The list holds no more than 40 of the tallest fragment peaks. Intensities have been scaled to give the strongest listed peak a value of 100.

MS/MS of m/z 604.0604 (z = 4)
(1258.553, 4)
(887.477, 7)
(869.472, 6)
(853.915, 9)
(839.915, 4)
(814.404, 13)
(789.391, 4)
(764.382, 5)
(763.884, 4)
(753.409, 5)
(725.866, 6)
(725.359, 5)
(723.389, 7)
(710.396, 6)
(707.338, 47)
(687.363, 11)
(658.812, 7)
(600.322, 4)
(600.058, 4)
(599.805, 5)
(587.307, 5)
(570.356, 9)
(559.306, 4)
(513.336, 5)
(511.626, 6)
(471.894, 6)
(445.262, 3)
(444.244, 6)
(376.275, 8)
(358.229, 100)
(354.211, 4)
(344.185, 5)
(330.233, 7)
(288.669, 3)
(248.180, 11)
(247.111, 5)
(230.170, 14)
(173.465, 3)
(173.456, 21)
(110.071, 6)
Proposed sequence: [TMT6plex]-SQNQVTIPSQDQEHGHK[TMT6plex] with a sodium ion in place of a proton (+21.982 Da); the site is not settled
ID confidence: 90%
Could also be: none found
Measured neutral mass: 2412.212 Da
Peak identities:
(1258.553, 4) [unknown]
(887.477, 7) [b6]
(869.472, 6) [b6-H2O]
(853.915, 9) [unknown]
(839.915, 4) [unknown]
(814.404, 13) [y12^2]
(789.391, 4) [unknown]
(764.382, 5) [y11^2 M+1]
(763.884, 4) [y11^2]
(753.409, 5) [unknown]
(725.866, 6) [unknown]
(725.359, 5) [unknown]
(723.389, 7) [unknown]
(710.396, 6) [unknown]
(707.338, 47) [y10^2]
(687.363, 11) [b4]
(658.812, 7) [y9^2]
(600.322, 4) [unknown]
(600.058, 4) [parent-NH3^4 M+1]
(599.805, 5) [parent-NH3^4]
(587.307, 5) [unknown]
(570.356, 9) [y3]
(559.306, 4) [b3]
(513.336, 5) [y2]
(511.626, 6) [unknown]
(471.894, 6) [y10^3]
(445.262, 3) [b2]
(444.244, 6) [unknown]
(376.275, 8) [y1]
(358.229, 100) [unknown]
(354.211, 4) [y4^2]
(344.185, 5) [unknown]
(330.233, 7) [unknown]
(288.669, 3) [unknown]
(248.180, 11) [unknown]
(247.111, 5) [unknown]
(230.170, 14) [whole tag]
(173.465, 3) [unknown]
(173.456, 21) [unknown]
(110.071, 6) [H immonium]

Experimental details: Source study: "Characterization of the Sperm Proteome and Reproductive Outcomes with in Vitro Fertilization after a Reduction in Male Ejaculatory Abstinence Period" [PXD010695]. Organism: Homo sapiens. The sample: material: sperm from semen; clinical group: normal. Proteins were cut into peptides with trypsin. Acquired on Orbitrap Fusion with HCD.